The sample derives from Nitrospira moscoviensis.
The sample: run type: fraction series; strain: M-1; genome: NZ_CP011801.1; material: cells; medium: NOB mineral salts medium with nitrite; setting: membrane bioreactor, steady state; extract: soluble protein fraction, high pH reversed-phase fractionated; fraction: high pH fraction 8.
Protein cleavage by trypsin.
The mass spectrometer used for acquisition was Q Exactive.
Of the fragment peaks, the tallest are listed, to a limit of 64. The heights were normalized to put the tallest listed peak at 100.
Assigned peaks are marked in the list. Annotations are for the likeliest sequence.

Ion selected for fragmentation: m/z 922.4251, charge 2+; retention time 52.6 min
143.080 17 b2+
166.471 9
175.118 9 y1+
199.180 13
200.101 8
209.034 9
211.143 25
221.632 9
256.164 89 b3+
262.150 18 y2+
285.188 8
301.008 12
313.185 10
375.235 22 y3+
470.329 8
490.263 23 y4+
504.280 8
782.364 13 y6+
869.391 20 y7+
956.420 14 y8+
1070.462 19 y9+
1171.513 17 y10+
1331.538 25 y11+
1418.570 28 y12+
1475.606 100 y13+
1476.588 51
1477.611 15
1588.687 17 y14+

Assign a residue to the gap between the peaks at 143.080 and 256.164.
Here the gap is 113.084, a match for leucine or isoleucine (L/I) with its residue mass of 113.084.

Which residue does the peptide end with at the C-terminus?
The residue is arginine (R).

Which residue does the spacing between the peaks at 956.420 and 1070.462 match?
The residue matching the gap of 114.042 is asparagine (N), residue mass 114.043.

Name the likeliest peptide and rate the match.
AALIGSC[Carbamidomethyl]TNSSYEDISR
Match confidence: 0.99